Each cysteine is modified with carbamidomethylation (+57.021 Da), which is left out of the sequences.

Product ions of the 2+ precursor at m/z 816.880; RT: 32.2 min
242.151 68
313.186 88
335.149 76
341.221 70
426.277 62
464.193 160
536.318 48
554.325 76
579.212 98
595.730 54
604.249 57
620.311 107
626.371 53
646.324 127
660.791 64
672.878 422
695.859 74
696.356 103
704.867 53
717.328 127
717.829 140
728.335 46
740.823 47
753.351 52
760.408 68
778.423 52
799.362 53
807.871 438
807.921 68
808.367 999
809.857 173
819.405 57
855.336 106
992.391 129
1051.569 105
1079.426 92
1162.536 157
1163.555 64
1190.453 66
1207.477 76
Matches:
- QALIQSHEFDECR (confident, 99%)
Mods: only the fixed ones
Theoretical neutral mass: 1631.7362 Da
Explained intensity: 63%
Bond coverage: 9 of 12
Stretches of unproven order: Q1-A2, E8-F9, C12-R13
Identified fragments:
precursor-NH3++ 808.367
precursor-H2O++ 807.871
y(3) 464.193
y(11)++ iso1 717.829
y(7) 992.391
y(11)++ 717.328
y(6) 855.336
y(4) 579.212
y(8) 1079.426
b(3) 313.186
y(2) 335.149
b(5) 554.325
y(9) 1207.477
internal IQ 242.151
b(7)-H2O 760.408
y(9)-NH3 1190.453
y(10)++ 660.791
b(4) 426.277
y(9)++ 604.249
y(9)-NH3++ 595.730
b(7) 778.423
b(5)-H2O 536.318

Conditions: Sample: Adineta vaga. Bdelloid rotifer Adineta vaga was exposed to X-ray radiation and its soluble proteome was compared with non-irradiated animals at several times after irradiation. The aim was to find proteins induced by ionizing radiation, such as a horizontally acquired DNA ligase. Conditions of this sample: material: whole animal soluble protein extract. Enzymatic digestion was performed using trypsin. Acquisition instrument: timsTOF Pro.